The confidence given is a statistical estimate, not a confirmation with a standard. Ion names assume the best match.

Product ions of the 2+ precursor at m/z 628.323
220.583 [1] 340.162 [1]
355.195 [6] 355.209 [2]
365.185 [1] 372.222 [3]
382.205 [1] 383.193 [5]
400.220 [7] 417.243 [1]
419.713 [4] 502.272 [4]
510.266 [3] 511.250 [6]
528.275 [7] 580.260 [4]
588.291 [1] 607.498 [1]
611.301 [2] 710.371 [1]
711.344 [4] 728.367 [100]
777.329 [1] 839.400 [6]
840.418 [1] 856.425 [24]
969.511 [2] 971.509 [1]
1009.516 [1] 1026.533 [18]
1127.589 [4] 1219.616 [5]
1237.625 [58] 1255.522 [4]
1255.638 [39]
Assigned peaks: 372.222 is a4, 382.205 is b4-H2O, 383.193 is b4-NH3, 400.220 is b4, 419.713 is y7-H2O^2, 502.272 is y4, 510.266 is b5-H2O, 511.250 is b5-NH3, 528.275 is b5, 711.344 is y6-NH3, 728.367 is y6, 839.400 is y7-NH3, 856.425 is y7, 969.511 is y8, 1009.516 is y9-NH3, 1026.533 is y9, 1127.589 is y10, 1255.638 is precursor
Candidate peptides:
1) QTGLQPEQQAR (confidence 0.99)
Elemental formula: C51H86N18O19
Calculated mass: 1254.6317 Da
Intensity explained: 72%
Bond coverage: 6 of 10
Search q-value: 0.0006
Residues whose order the peaks leave open: P6-E7, Q8-R11

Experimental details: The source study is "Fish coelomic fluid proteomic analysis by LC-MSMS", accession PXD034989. Conditions of this sample: organism: Oncorhynchus mykiss. The proteins were cleaved with trypsin. Acquisition was done on timsTOF Pro.